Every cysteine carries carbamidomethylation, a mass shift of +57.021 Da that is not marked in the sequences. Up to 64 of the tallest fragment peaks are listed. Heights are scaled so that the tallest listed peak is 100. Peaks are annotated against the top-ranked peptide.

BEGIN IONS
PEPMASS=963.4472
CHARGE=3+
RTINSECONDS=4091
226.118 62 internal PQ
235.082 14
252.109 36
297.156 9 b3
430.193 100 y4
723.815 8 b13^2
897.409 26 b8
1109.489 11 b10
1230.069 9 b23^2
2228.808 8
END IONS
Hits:
* APQRDEAEPDHEAVGIGVIDTEEPQAD (60%)
Precursor neutral mass: 2887.320 Da

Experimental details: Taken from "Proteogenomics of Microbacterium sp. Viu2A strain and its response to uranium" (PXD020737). The sample material stems from Microbacterium sp. Digestion of the proteins employed trypsin. Source instrument: Q Exactive HF.